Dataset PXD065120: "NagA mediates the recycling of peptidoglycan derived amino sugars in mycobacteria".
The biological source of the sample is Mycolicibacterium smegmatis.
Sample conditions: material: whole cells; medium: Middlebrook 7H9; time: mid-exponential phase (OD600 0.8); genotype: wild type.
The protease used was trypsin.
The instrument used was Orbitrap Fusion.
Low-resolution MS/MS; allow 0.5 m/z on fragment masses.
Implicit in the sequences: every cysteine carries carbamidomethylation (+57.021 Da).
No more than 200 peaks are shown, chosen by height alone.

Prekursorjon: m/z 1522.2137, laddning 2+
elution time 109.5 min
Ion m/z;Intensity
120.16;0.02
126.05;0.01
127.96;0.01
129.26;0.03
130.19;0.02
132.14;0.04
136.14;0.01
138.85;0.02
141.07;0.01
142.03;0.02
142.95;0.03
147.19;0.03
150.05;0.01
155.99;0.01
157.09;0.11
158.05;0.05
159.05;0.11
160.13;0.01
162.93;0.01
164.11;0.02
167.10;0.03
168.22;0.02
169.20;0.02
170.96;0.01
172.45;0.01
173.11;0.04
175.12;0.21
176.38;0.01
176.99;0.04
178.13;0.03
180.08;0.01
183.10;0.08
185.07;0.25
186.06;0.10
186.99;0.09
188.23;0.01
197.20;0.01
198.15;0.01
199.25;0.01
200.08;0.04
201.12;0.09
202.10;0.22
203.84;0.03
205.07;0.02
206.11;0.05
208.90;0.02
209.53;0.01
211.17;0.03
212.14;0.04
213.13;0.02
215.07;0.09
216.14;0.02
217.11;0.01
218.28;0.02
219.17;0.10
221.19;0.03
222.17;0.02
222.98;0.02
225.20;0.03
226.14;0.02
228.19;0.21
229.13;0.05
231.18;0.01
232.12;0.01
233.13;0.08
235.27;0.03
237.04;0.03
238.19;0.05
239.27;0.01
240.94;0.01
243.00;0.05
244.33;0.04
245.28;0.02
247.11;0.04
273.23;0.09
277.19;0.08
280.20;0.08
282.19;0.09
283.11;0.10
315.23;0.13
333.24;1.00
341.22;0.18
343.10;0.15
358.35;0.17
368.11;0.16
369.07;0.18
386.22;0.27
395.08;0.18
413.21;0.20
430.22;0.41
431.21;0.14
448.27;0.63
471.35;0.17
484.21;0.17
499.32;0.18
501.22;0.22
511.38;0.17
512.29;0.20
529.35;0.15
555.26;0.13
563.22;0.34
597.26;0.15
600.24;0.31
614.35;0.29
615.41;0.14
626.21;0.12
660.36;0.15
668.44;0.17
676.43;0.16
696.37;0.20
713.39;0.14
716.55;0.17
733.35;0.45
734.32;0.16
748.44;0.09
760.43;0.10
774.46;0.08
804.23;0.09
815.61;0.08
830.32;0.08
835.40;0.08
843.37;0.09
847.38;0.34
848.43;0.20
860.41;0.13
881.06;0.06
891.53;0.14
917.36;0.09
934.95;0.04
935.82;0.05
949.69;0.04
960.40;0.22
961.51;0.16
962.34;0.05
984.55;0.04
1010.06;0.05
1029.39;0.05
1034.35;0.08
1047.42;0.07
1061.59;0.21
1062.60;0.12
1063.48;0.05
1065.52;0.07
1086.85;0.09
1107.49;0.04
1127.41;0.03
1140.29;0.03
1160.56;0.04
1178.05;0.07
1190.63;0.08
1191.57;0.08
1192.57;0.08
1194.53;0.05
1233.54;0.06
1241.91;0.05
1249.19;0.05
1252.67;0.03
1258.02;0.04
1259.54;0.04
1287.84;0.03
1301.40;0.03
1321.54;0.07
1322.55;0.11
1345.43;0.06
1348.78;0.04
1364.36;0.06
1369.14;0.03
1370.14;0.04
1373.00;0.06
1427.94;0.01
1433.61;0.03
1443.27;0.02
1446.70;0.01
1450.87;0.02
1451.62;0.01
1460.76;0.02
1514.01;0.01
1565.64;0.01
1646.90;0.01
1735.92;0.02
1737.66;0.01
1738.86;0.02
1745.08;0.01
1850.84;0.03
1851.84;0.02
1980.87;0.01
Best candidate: IASNLDVFGFELTADEMETLNGLDDGTR [99%]
Mods: none
Precursor error: +0.0 ppm
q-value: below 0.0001
Protein: Aldo-keto reductase MSMEG_2407/MSMEI_2346 (MSMEG_2407, A0QV09)
Residues: 245-272
Organism: Mycolicibacterium smegmatis
Residues whose order the peaks leave open: I1-A2, S3-N4, F10-E11, L12-E16, G26-T27
Marked peaks: y1 (175.12), y3 (333.24), y4 (448.27), y5 (563.22), y6 (676.43), y7 (733.35), y8 (847.38), y9 (960.40), y10 (1061.59), y11 (1190.63), y12 (1321.54), y17 (1850.84), b2 (185.07), b4 (386.22), b5 (499.32), b6 (614.35), b7 (713.39), b8 (860.41), b9 (917.36), y3-H2O (315.23), y4-H2O (430.22), y8-NH3 (830.32), y13-NH3 (1433.61), b2-H2O (167.10), b4-H2O (368.11), b4-NH3 (369.07), b6-NH3 (597.26), b7-NH3 (696.37), b8-NH3 (843.37), b10-NH3 (1047.42), b14-H2O (1460.76), a5 (471.35), y1-H2O or a2 (157.09), imm(F) (120.16), b6+i (615.41), y7+i (734.32), y8+i (848.43), y9+i (961.51), y10+i (1062.60), y17+i (1851.84)